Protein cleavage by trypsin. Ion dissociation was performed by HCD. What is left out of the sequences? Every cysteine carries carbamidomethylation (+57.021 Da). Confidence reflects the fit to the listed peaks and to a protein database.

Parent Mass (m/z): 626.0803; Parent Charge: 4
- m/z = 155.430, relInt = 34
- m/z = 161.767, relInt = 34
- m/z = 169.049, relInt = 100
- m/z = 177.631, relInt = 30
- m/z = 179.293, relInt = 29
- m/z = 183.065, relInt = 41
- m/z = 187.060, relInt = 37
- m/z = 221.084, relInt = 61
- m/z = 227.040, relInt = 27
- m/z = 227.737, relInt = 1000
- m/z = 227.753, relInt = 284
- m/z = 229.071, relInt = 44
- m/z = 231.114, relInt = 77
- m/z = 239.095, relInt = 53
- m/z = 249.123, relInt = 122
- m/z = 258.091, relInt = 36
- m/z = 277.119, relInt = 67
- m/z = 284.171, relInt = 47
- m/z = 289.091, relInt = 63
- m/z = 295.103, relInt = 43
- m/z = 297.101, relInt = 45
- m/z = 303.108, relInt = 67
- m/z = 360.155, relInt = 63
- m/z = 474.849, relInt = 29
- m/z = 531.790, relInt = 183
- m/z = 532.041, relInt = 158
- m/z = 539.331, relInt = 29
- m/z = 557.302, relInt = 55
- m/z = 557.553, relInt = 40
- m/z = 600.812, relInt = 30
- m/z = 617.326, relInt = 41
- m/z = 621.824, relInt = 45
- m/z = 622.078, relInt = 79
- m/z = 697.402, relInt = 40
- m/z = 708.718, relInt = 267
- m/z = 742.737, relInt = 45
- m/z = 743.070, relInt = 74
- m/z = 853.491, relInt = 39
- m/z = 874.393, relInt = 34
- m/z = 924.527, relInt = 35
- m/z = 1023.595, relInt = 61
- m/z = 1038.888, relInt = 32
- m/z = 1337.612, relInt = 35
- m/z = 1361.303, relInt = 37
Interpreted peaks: 284.171 = y2, 539.331 = y5, 697.402 = y7, 853.491 = y9, 924.527 = y10, 1023.595 = y11, 708.718 = y21+++, 531.790 = y21++++, 277.119 = b2, 360.155 = b3-H2O, 249.123 = a2, 621.824 = precursor-NH3++++, 532.041 = y21++++ M+1, 622.078 = precursor-NH3++++ M+1
Candidates, best first:
#1 EFTPCAQAAFQKVVAGVASALAHK (prob. 0.90)
PTMs: only the fixed ones; Error: +1.0 ppm; Matched intensity: 33%; Bond coverage: 8 of 23; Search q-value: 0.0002; Measured neutral mass: 2500.292 Da